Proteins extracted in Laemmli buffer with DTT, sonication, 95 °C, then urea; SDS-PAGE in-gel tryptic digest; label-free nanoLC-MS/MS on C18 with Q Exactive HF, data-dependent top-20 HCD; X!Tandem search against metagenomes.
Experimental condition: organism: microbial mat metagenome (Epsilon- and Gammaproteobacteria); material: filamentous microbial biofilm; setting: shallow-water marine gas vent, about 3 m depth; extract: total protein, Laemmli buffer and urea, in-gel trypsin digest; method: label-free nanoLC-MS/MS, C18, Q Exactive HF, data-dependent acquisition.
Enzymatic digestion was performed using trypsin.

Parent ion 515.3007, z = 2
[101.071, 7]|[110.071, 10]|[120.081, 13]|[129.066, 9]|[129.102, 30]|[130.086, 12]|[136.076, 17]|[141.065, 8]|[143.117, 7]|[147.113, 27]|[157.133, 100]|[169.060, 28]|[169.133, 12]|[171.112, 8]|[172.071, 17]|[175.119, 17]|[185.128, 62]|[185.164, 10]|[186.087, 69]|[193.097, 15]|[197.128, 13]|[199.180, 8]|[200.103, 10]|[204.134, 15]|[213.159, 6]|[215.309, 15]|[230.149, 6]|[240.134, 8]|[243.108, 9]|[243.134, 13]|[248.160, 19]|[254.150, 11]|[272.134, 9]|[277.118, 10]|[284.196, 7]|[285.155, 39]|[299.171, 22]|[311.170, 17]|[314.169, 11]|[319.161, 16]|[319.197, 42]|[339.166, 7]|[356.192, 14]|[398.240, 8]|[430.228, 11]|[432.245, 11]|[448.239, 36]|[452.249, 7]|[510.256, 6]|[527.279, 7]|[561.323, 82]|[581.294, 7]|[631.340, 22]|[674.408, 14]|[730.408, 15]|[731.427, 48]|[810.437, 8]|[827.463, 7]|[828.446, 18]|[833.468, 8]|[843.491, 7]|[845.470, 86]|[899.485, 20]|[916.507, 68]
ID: IANGIIEATK
How sure: weak, 50%
Other contenders: IANGILEATK [weak, 50%]
I/L variants: identical fragment masses.
Fragment assignments under the best match: 157.133: a2 | 845.470: y8 | 561.323: y5 | 186.087: internal-AN | 916.507: y9 | 185.128: b2 | 731.427: y7 | 319.197: y3 | 285.155: internal-NGI | 448.239: y4 | 129.102: y1-H2O | 147.113: y1 | 299.171: b3 | 899.485: y9-NH3 | 248.160: y2 | 828.446: y8-NH3 | 172.071: internal-NG | 674.408: y6 | 356.192: b4 | 243.134: internal-IE | 130.086: y1-NH3 | 430.228: y4-H2O | 314.169: internal-IEA | 243.108: internal-ANG | 171.112: internal-GI | 398.240: internal-NGII | 284.196: internal-GII | 143.117: internal-GI-CO | 339.166: b4-NH3 | 827.463: y8-H2O | 452.249: b5-NH3 | 230.149: y2-H2O